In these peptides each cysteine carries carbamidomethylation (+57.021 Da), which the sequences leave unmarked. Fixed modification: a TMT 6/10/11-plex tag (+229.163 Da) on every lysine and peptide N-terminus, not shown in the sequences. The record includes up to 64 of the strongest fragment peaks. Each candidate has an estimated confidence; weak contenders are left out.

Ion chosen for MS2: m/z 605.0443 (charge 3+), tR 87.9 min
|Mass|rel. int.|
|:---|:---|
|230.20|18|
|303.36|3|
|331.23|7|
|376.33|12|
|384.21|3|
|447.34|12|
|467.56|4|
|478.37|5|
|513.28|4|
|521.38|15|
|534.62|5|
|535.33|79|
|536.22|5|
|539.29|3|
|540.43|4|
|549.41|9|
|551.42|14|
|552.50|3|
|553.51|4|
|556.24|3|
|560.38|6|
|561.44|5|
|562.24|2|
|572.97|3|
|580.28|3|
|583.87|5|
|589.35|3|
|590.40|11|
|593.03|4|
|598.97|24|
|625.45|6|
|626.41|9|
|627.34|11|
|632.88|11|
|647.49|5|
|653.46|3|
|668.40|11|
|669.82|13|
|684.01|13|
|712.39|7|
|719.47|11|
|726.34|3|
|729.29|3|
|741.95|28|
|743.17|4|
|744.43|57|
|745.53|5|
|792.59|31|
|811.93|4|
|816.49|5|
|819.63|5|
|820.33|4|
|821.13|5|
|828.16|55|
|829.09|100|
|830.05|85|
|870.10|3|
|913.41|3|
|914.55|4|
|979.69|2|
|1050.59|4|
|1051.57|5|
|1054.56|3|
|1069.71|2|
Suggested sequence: TFAYKPSLAK
Confidence: 99%
Chemical formula: C78[13C]12H144N15[15N]3O20 | Protein: Zinc finger protein (PAPYR_7036, A0ABQ8UDX1)
Fragment annotation:
mz,ion
376.33,y1+
447.34,y2+
560.38,y3+
647.49,y4+
744.43,y5+
551.42,y6++
632.88,y7++
668.40,y8++
741.95,y9++
331.23,b1+
478.37,b2+
549.41,b3+
712.39,b4+
1069.71,b5+
535.33,b5++
583.87,b6++
627.34,b7++
684.01,b8++
719.47,b9++
521.38,a3+
598.97,precursor-H2O+++
745.53,y5+ isotope

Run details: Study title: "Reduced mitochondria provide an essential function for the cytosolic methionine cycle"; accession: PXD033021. The biological material was derived from Paratrimastix pyriformis. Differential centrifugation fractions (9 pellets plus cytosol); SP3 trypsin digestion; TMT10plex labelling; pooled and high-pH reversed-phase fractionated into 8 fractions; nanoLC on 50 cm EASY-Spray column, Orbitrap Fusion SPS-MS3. Recorded for this sample: material: cells; tmt channels: differential centrifugation subcellular fractions (LOPIT). Proteins were cut into peptides with trypsin. Spectra were recorded on Orbitrap Fusion using CID fragmentation. Low-resolution MS/MS; allow 0.5 m/z on fragment masses.